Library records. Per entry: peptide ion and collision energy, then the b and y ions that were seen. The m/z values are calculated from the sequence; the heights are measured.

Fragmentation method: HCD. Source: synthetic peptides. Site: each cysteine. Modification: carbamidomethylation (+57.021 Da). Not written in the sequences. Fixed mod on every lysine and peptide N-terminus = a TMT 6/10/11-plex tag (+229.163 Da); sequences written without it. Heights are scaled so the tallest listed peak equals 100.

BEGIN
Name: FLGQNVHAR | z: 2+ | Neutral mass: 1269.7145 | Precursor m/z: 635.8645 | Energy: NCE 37
m/z  Abundance  Ion
175.12  100  y1
246.16  17  y2
377.24  64  b1
383.21  15  y3
482.28  9  y4
490.32  29  b2
513.29  31  b7^2
547.34  15  b3
548.81  14  b8^2
596.33  9  y5
675.40  32  b4
724.38  9  y6
781.41  52  y7
789.45  98  b5
888.51  81  b6
894.49  70  y8
1025.57  23  b7
END

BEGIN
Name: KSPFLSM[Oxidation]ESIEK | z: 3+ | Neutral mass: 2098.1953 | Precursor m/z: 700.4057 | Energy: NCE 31
m/z  Abundance  Ion
337.73  25  b2^2
376.28  58  y1
459.79  75  b4^2
505.32  100  y2
516.34  100  b5^2
559.85  75  b6^2
618.40  42  y3
633.37  25  b7^2
674.46  8  b2
697.89  50  b8^2
705.43  83  y4
741.41  42  b9^2
797.95  17  b10^2
834.48  50  y5
862.47  17  b11^2
918.58  17  b4
981.51  8  y6
1031.67  25  b5
1068.54  25  y7
1118.70  17  b6
END

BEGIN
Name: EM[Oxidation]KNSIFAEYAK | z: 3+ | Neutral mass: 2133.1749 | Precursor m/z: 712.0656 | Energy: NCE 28
m/z  Abundance  Ion
359.21  14  b1
376.28  42  y1
432.26  7  b3^2
447.31  65  y2
489.28  17  b4^2
532.79  35  b5^2
589.34  100  b6^2
610.38  69  y3
662.87  84  b7^2
698.39  83  b8^2
739.42  56  y4
762.91  79  b9^2
810.46  48  y5
814.97  9  y10^2
844.44  26  b10^2
879.96  10  b11^2
888.49  11  y11^2
957.52  89  y6
1070.61  6  y7
END

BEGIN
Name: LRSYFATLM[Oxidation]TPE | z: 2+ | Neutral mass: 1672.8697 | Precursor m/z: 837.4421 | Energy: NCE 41
m/z  Abundance  Ion
148.06  4  y1
245.11  100  y2
343.25  5  b1
346.16  7  y3
484.28  14  b6^2
499.36  4  b2
534.81  39  b7^2
591.35  20  b8^2
664.87  5  b9^2
749.45  2  b4
896.52  4  b5
967.56  5  b6
1068.60  11  b7
1181.69  6  b8
END

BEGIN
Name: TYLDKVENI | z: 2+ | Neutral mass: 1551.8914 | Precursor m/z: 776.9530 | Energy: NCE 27
m/z  Abundance  Ion
246.14  2  y2
331.22  21  b1
375.19  2  y3
494.28  13  b2
540.33  16  b5^2
589.86  44  b6^2
607.37  10  b3
654.38  100  b7^2
711.41  80  b8^2
722.39  68  b4
831.51  66  y5
946.54  10  y6
1059.62  7  y7
1178.72  3  b6
1222.69  13  y8
END

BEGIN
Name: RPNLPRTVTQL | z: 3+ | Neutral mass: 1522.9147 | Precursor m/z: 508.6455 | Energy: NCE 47
m/z  Abundance  Ion
132.10  100  y1
193.64  27  b1^2
260.16  6  y2
299.19  42  b3^2
355.73  55  b4^2
359.22  3  y6^2
386.27  52  b1
404.26  30  b5^2
482.31  30  b6^2
532.83  18  b7^2
561.32  6  y5
582.36  15  b8^2
597.37  21  b3
632.89  27  b9^2
710.45  18  b4
807.50  9  b5
814.48  21  y7
1138.66  12  y10
END

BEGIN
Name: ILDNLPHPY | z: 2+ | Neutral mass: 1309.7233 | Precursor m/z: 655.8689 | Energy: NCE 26
m/z  Abundance  Ion
279.13  80  y2
343.25  4  b1
416.19  5  y3
456.34  1  b2
513.25  17  y4
516.81  100  b7^2
565.33  7  b8^2
571.37  29  b3
626.33  2  y5
685.41  26  b4
740.37  18  y6
798.49  93  b5
855.40  2  y7
895.55  9  b6
968.48  6  y8
1032.60  75  b7
END

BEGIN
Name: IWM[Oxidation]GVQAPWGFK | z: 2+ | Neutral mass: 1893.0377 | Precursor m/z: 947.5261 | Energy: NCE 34
m/z  Abundance  Ion
343.25  93  b1
376.28  47  y1
523.34  16  y2
529.33  38  b2
580.37  39  y3
676.37  11  b3
733.39  7  b4
766.44  8  y4
776.40  3  y11^2
832.46  13  b5
863.50  100  y5
934.53  33  y6
960.52  17  b6
1031.55  19  b7
1062.59  15  y7
1161.66  3  y8
1218.68  11  y9
1314.69  1  b9
1365.72  2  y10
1371.71  1  b10
1551.80  2  y11
END